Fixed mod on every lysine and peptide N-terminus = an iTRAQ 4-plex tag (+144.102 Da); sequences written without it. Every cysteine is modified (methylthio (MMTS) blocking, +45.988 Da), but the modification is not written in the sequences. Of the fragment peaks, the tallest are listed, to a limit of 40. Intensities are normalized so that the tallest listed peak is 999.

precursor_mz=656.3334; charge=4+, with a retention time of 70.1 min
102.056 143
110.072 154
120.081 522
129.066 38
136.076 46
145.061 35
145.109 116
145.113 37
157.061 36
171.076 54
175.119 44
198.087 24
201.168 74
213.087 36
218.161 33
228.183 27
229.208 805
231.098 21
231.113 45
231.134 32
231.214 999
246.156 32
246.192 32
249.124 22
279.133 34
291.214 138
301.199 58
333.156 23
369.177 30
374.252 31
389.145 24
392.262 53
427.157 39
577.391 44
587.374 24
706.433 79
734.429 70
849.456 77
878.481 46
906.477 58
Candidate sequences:
1) TKSEN(deam)GLEFTSSGSANTETTK (0.90)
Modifications: deamidation on N5; Bonds covered: 6 of 20; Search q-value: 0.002; Protein match: Non-selective voltage-gated ion channel VDAC1 (Vdac1, Q60932); Species: Mus musculus; Order not shown by the fragments: K2-E4, L7-T19
Peak assignments:
- Imm-E, 102.056
- Imm-F, 120.081
- whole tag, 145.109
- a1, 218.161
- b1, 246.156
- y1, 291.214
- y2-H2O, 374.252
- y2, 392.262
- a3, 577.391
- b3-H2O, 587.374
- a4, 706.433
- b4, 734.429
- b5, 849.456
- a6, 878.481
- b6, 906.477

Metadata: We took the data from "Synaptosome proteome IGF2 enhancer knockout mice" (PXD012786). This one is from Mus musculus. Striatal synaptosomes isolated by sucrose gradient, run briefly into SDS-PAGE, in-gel trypsin digestion, iTRAQ 4-plex labelling, high-pH reverse-phase fractionation (8 fractions), nano-LC-MS/MS on Q Exactive HF-X, data-dependent acquisition. Conditions of this sample: strain: 129S1 background; material: striatal synaptosomes; itraq channels: wild type and Igf2 enhancer knockout striatum pools. Digestion protease: trypsin.